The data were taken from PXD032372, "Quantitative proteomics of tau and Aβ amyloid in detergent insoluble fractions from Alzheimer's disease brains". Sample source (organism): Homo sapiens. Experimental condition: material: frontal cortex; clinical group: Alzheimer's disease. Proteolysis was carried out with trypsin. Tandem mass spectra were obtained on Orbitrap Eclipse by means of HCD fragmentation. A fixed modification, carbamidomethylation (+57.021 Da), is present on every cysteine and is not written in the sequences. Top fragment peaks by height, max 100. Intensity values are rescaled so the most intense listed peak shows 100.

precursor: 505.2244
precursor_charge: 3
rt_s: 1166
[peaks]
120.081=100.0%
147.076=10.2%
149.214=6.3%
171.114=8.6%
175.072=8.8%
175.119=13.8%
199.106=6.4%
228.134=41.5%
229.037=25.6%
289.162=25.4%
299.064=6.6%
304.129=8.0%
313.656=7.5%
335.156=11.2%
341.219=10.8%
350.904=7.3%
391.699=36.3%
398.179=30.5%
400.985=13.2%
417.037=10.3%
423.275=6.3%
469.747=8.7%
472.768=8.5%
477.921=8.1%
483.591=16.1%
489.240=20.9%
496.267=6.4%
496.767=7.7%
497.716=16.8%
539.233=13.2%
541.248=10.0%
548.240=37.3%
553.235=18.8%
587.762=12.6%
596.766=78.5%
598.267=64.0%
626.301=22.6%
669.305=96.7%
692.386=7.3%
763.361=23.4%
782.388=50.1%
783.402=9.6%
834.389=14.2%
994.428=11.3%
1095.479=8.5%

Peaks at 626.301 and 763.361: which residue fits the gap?
The gap amounts to 137.060; the matching residue is histidine (H) at residue mass 137.059.

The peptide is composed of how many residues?
Number of residues: 13.

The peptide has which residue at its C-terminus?
The residue is arginine (R).

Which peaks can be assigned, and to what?
y1	175.119
y4	489.240
y5	626.301
y5++	313.656
y6	763.361
y7	834.389
y8	994.428
y8++	497.716
y9	1095.479
y9++	548.240
y10++	596.766
y10+++	398.179
b2	175.072
y9-H2O++	539.233
y10-H2O++	587.762
b3-H2O	304.129
a2	147.076
int PT-CO	171.114
int PT	199.106
imm F	120.081

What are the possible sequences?
* SSFPTCAHHGQER [0.99]
Further peaks fit a co-eluting peptide: AGVLAGHDNR (2+, m/z 505.26): b3 228.134, y2 289.162, b4 341.219, y4 541.248, y5 598.267, y6 669.305, y7 782.388